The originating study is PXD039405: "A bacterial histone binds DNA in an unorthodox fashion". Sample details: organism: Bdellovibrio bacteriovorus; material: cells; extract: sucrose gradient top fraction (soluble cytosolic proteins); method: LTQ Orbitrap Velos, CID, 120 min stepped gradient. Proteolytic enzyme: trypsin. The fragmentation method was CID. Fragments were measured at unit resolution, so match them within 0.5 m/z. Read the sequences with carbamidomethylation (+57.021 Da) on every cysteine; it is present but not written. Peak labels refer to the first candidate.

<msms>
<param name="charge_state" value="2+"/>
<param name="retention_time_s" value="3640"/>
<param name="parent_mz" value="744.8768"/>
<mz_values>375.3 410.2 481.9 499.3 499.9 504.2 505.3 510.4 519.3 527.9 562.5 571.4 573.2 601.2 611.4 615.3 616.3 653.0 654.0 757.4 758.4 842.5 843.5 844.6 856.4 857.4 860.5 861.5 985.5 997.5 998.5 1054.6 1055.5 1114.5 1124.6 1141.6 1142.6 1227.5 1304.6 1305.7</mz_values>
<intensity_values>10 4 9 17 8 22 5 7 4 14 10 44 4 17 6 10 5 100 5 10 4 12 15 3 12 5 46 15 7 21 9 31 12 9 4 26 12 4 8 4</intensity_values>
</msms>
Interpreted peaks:
- y3, 375.3
- y4, 504.2
- y7, 860.5
- y8, 997.5
- y8++, 499.3
- y9, 1054.6
- y9++, 527.9
- y10, 1141.6
- y10++, 571.4
- y11, 1304.6
- y11++, 653.0
- b7, 757.4
- b8, 856.4
- b9, 985.5
- b10, 1114.5
- b11, 1227.5
- y5-H2O, 615.3
- y7-H2O, 842.5
- y7-NH3, 843.5
- y10-NH3, 1124.6
- y10-H2O++, 562.5
- b6-H2O, 611.4
- y4 isotope, 505.3
- b7 isotope, 758.4
- y7-NH3 isotope, 844.6
- b8 isotope, 857.4
- y7 isotope, 861.5
- y8 isotope, 998.5
- y9 isotope, 1055.5
- y10 isotope, 1142.6
- y11 isotope, 1305.7
First choice: ALYSGHQVEEISR
Confidence: 0.99
Competing matches: none close
Formula: C64H101N19O22
Theoretical neutral mass: 1487.7369 Da
Observed mass: 1487.739 Da